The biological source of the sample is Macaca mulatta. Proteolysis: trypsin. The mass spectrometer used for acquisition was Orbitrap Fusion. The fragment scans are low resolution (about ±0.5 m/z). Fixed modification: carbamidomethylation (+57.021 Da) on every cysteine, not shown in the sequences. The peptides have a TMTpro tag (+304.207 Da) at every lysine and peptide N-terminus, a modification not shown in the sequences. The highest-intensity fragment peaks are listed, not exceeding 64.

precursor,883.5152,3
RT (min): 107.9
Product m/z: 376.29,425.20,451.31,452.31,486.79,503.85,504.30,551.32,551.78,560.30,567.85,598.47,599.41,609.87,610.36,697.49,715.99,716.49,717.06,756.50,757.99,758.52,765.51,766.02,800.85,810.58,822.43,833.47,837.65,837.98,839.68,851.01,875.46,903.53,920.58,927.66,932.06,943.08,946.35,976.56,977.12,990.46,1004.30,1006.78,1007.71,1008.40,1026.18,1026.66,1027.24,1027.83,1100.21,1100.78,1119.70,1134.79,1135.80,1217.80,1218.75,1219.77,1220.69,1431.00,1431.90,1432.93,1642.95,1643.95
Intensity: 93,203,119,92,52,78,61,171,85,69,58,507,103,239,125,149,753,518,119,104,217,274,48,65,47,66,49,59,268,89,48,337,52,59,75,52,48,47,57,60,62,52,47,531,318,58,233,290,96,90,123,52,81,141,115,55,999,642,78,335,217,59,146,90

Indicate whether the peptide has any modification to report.
The answer is no.

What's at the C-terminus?
Lysine, i.e. K.

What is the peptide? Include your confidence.
#1 APPSVFSEVPQAQPVLVFK: 0.99

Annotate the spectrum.
376.29 [b1], 451.31 [y1], 503.85 [y6++], 567.85 [y7++], 598.47 [y2], 599.41 [y2 M+1], 609.87 [b9++], 697.49 [y3], 715.99 [y10++], 756.50 [b5], 757.99 [b12++], 765.51 [y11++], 810.58 [y4], 903.53 [b6], 976.56 [b16++], 1006.78 [y6], 1007.71 [y6 M+1], 1026.18 [b17++], 1119.70 [b8], 1134.79 [y7], 1135.80 [y7 M+1], 1218.75 [b9], 1219.77 [b9 M+1], 1431.00 [y10], 1431.90 [y10 M+1], 1642.95 [b13], 1643.95 [b13 M+1]

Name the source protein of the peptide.
Aspartate aminotransferase, cytoplasmic (EGK_19964, G7N0W0), residues 2 to 20; number of other genes with the same peptide: 1.

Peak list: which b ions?
b1, b5, b6, b8, b9, b12, b13, b16 and b17.